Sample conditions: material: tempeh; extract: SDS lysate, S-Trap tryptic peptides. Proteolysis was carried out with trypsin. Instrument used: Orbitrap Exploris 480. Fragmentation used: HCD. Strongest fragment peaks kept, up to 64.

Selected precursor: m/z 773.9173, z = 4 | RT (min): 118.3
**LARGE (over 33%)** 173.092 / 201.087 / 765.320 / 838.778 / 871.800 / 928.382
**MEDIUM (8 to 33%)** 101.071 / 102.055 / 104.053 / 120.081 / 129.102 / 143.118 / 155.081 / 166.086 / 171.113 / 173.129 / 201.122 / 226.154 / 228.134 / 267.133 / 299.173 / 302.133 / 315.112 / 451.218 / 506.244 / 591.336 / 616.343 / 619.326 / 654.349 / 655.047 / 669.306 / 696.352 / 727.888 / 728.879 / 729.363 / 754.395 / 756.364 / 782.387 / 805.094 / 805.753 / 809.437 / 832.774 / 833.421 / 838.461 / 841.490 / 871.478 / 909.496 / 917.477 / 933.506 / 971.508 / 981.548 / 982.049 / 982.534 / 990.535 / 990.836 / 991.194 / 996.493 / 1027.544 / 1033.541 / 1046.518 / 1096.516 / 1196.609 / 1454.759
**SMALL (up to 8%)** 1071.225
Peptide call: TPMIGTLAGANSLLNALPEEVIQHTFNLK 30%
Peak identities: [(101.071, "imm. Q"), (102.055, "imm. E"), (104.053, "imm. M"), (120.081, "imm. F"), (129.102, "y1-H2O"), (171.113, "a2"), (727.888, "y12++"), (933.506, "y16++"), (981.548, "y17-NH3++"), (982.049, "y17-NH3++ isotope"), (982.534, "y8-H2O"), (1027.544, "b11"), (1454.759, "b15")]